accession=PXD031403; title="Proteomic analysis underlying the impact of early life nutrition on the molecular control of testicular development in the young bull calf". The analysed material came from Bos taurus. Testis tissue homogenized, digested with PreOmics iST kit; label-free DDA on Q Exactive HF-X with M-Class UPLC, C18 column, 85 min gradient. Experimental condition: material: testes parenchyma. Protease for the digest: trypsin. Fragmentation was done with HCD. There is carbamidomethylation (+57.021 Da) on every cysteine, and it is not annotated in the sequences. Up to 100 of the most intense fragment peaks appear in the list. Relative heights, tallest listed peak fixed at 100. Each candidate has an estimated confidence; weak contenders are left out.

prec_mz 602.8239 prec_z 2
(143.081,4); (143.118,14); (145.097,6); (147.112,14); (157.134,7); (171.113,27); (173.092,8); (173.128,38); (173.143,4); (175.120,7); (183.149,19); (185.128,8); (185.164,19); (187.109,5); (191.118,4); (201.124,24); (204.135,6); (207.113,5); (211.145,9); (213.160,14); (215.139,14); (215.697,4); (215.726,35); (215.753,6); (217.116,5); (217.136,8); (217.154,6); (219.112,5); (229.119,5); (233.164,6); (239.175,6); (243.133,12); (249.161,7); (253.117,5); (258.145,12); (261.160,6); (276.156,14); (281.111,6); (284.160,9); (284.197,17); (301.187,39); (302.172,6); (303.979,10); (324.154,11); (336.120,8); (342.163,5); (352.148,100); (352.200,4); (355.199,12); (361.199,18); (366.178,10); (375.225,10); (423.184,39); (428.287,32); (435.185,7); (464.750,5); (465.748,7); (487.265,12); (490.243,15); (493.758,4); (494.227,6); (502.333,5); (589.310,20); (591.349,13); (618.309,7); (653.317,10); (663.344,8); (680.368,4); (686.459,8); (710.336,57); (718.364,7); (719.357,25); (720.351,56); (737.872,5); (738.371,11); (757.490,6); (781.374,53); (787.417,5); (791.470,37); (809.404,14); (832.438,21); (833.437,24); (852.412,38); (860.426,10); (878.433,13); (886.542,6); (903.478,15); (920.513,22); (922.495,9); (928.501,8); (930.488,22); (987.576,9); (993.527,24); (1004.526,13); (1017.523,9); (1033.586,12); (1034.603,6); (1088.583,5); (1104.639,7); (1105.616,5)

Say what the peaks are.
y1 (147.112), y2 (204.135), y3 (301.187), y4 (487.265), y5 (618.309), y6 (719.357), y7 (832.438), y8 (903.478), y9 (1004.526), b2 (201.124), b3 (302.172), y2-NH3 (187.109), y9-H2O++ (493.758), b3-H2O (284.160), b4-H2O (355.199), a2 (173.128)

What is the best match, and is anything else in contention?
SLTAITMWPGK
Reliability: 0.99
Looks chimeric with: VEHPSLQSPIMVEWR [z=3] - y1 (175.120), b2 (229.119), y2 (361.199), b3 (366.178), y3 (490.243), y4 (589.310), b6 (663.344), y5 (720.351), y6 (833.437), b8 (878.433), y7 (930.488), y8 (1017.523)